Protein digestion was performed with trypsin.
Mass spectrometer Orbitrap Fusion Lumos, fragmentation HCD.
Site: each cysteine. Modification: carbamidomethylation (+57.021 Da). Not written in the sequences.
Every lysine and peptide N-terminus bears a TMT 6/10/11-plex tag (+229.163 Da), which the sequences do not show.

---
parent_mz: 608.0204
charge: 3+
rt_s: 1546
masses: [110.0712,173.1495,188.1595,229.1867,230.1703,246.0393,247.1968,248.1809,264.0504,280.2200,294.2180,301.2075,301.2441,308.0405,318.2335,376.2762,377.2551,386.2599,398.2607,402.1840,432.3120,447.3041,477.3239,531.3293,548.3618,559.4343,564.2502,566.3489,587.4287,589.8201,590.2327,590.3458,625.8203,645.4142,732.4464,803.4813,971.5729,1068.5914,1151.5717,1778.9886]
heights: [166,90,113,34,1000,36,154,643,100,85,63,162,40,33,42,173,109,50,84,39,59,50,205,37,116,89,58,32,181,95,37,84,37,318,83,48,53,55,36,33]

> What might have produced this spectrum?
KPS(ph)PAASPATK [0.99]

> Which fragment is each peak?
y1 376.2762
y2 477.3239
y3 548.3618
y4 645.4142
y5 732.4464
y6 803.4813
y8 971.5729
b1 587.4287
b1++ 294.2180
y3-NH3 531.3293
b3-H3PO4++ 377.2551
a1 559.4343
cleaved tag 230.1703

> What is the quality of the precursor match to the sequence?
Theoretical m/z = 608.0196, thus error = +1.3 ppm.

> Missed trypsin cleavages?
No.